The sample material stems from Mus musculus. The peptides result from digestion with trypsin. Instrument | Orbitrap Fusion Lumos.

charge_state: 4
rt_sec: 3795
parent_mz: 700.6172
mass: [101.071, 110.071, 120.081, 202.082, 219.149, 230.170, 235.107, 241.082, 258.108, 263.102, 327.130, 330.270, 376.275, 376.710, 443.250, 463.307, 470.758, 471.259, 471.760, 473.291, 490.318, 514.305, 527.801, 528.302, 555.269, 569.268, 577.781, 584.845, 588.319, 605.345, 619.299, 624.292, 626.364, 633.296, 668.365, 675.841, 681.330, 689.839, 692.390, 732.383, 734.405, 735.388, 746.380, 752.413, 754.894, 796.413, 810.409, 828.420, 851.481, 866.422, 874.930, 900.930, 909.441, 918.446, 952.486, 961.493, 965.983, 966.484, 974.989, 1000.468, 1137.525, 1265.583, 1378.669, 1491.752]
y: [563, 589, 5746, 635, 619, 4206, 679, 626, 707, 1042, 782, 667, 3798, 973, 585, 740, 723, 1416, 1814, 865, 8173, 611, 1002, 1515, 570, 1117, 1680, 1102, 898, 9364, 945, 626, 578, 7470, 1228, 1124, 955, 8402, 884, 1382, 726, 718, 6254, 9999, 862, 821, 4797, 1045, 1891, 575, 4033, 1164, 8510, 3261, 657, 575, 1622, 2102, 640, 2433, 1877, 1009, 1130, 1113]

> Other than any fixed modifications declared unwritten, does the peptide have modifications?
Yes, it has a TMT 6/10/11-plex tag on K22.

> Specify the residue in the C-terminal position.
It is lysine (K).

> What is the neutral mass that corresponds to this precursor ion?
First m/z − 1.00728, then × 4: 2798.440 Da.

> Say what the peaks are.
376.275 -> y(1) +K[TMT6plex], 490.318 -> y(2) +N, 605.345 -> y(3) +D, 752.413 -> y(4) +F, 376.710 -> y(4)++, 851.481 -> y(5) +V, 202.082 -> b(2) +SN, 828.420 -> b(7), 1000.468 -> b(9) +GD, 1137.525 -> b(10) +H, 569.268 -> b(10)++, 1265.583 -> b(11) +Q, 633.296 -> b(11)++, 1378.669 -> b(12) +L, 689.839 -> b(12)++, 1491.752 -> b(13) +L, 746.380 -> b(13)++, 810.409 -> b(14)++ +Q, 874.930 -> b(15)++ +E, 918.446 -> b(16)++ +S, 974.989 -> b(17)++ +L, 473.291 -> y(2)-NH3, 588.319 -> y(3)-NH3, 734.405 -> y(4)-H2O, 735.388 -> y(4)-NH3, 624.292 -> b(11)-H2O++, 681.330 -> b(12)-NH3++, 866.422 -> b(15)-NH3++, 909.441 -> b(16)-H2O++, 965.983 -> b(17)-H2O++, 966.484 -> b(17)-NH3++, 235.107 -> FD-CO internal, 258.108 -> QE internal, 263.102 -> FD internal, 101.071 -> imm(Q), 110.071 -> imm(H), 120.081 -> imm(F), 230.170 -> cleaved tag

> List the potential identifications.
SNIDRLEGDHQLLQESLVFDNK[TMT6plex]
Confidence in the match: 99%

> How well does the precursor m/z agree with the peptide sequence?
The error is -0.2 ppm relative to the theoretical m/z of 700.6173.

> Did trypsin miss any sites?
Uncut after R5; total 1.

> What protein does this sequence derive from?
Alpha-actinin-3 (Actn3, O88990), residues 696 to 717.

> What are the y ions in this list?
y1, y2, y3, y4 and y5.